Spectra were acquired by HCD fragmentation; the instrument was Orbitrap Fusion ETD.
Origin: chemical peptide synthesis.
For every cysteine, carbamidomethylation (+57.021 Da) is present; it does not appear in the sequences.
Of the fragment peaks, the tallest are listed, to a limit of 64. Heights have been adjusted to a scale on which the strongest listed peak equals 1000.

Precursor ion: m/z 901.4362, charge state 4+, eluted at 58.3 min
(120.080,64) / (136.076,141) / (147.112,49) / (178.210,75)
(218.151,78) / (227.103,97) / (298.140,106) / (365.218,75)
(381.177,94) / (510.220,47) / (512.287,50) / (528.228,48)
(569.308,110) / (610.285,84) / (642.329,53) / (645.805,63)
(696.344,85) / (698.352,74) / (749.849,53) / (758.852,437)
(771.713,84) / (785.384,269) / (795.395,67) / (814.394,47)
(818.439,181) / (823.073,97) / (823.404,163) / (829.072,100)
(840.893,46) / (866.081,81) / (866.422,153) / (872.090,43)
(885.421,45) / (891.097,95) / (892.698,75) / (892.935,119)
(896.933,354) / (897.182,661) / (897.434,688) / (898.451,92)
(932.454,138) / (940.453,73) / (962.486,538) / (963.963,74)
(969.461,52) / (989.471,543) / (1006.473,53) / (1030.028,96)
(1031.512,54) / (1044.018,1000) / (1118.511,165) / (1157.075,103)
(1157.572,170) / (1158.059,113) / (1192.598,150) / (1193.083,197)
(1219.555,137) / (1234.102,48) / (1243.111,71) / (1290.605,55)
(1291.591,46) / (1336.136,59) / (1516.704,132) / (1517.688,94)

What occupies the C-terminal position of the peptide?
It is lysine (K).

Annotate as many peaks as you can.
* 120.08 = imm F
* 136.08 = imm Y
* 147.11 = y1
* 218.15 = y2
* 227.10 = internal PE
* 298.14 = internal PEA
* 365.22 = y3
* 512.29 = y4
* 528.23 = internal PEATE
* 569.31 = y5
* 610.29 = y11++
* 645.81 = y12++
* 696.34 = b17+++
* 698.35 = y6
* 749.85 = y14-H2O++
* 758.85 = y14++
* 771.71 = b19+++
* 785.38 = y7
* 795.40 = b20+++
* 818.44 = b14++
* 829.07 = b21+++
* 872.09 = b22+++
* 891.10 = b23+++
* 896.93 = parent-H2O++++
* 897.18 = parent-NH3++++
* 897.43 = parent-NH3++++ isotope
* 898.45 = b15++
* 932.45 = y8
* 962.49 = b16++
* 989.47 = y9
* 1044.02 = b17++
* 1118.51 = y10
* 1157.08 = b19++
* 1157.57 = b19++ isotope
* 1158.06 = b19++ 2nd isotope
* 1192.60 = b20++
* 1193.08 = b20++ isotope
* 1219.56 = y11
* 1234.10 = b21-H2O++
* 1243.11 = b21++
* 1290.61 = y12
* 1291.59 = y12 isotope
* 1336.14 = b23++
* 1516.70 = y14
* 1517.69 = y14 isotope

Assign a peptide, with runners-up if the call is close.
  TGKPLLEEEIQHFLCQYPEATEGFSEGFFAK (very strong)

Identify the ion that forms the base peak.
mz=1044.018; ion=b17++; description=the first 17 residues (TGKPLLEEEIQHFLCQY), charge 2+

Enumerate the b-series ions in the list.
b14, b15, b16, b17, b19, b20, b21, b22 and b23.

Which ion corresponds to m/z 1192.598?
Peak at m/z 1192.598, assigned b20++: the first 20 residues (TGKPLLEEEIQHFLCQYPEA), charge 2+.

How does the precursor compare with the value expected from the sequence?
The theoretical value, m/z 901.4342, yields a relative error of +2.3 ppm.